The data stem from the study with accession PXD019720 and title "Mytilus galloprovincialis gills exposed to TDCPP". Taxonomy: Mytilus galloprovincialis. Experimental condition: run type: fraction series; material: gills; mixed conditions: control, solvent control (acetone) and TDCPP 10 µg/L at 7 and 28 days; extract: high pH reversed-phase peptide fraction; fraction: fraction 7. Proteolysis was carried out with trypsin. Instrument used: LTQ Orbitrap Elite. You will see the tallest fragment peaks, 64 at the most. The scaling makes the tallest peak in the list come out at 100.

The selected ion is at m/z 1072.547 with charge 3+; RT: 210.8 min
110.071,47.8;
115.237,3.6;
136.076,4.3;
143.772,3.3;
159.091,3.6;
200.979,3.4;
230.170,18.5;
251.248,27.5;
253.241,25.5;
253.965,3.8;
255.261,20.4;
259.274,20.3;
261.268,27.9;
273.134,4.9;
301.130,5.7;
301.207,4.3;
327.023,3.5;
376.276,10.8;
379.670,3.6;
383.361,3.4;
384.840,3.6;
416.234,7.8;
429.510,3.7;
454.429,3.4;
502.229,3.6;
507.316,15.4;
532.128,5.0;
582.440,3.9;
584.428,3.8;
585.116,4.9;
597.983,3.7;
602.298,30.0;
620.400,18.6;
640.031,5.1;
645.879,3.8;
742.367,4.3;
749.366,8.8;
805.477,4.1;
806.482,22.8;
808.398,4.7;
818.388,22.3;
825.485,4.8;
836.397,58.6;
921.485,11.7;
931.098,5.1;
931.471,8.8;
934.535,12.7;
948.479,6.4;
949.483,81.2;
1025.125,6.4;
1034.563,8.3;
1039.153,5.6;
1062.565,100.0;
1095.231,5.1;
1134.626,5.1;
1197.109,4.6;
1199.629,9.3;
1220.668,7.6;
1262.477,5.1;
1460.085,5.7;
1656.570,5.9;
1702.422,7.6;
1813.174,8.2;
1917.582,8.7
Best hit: (tmt)-ADADFSLIHYAGQVDYSAQQWLMK(tmt) (99%)
Modifications: a TMT 6/10/11-plex tag on the N-terminus and a TMT 6/10/11-plex tag on K24; Elemental formula: C141[13C]8H221N33[15N]2O42S; Share of listed intensity explained: 64%; Bond coverage: 14 of 23
Peaks accounted for: 110.071 [immonium H], 136.076 [immonium Y], 159.091 [immonium W], 230.170 [cleaved tag], 273.134 [internal-HY-CO], 301.130 [internal-HY], 301.207 [b1], 376.276 [y1], 416.234 [b2], 507.316 [y2], 602.298 [b4], 620.400 [y3], 749.366 [b5], 806.482 [y4], 808.398 [a6], 818.388 [b6-H2O], 836.397 [b6], 921.485 [a7], 931.471 [b7-H2O], 934.535 [y5], 949.483 [b7], 1062.565 [b8], 1199.629 [b9], 1220.668 [y8]